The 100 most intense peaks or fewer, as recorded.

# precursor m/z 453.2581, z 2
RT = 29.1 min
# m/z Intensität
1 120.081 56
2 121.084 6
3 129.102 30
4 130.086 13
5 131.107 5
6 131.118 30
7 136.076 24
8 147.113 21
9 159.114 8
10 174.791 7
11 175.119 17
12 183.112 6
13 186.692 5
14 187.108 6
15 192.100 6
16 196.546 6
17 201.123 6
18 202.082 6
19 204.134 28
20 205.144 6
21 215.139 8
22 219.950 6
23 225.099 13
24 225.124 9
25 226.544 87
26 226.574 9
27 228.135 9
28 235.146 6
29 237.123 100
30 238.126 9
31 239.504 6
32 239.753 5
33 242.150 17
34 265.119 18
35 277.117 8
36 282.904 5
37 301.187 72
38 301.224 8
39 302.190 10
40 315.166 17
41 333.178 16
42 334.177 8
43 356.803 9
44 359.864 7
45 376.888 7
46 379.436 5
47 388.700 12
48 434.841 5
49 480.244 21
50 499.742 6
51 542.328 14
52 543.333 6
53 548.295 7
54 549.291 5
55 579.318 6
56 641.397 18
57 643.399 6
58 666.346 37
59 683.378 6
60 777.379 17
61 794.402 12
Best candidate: TYVGALPGK (prob. 0.99)
Precursor error: -0.2 ppm; Intensity explained: 40%; Backbone bonds with an ion: 5 of 8; Observed mass: 904.502 Da; Order not fixed by the main ion series: T1-Y2, G4-L6
Matched peaks: 129.10 y1-18, 130.09 y1-17, 136.08 immonium Y, 147.11 y1, 187.11 y2-17, 204.13 y2, 228.14 internal VGA, 237.12 a2, 238.13 a2+i, 265.12 b2, 301.19 y3, 302.19 y3+i, 542.33 y6, 543.33 y6+i, 641.40 y7
Probable co-eluting peptide: IQSVFEGK/2 at m/z 454.25, with 242.15 b2, 333.18 y3, 480.24 y4, 666.35 y6, 794.40 y7

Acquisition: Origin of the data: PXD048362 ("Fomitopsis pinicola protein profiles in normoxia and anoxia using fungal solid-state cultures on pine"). Taxonomy: Fomitopsis pinicola. For digestion, trypsin was used. Source instrument: Orbitrap Exploris 480.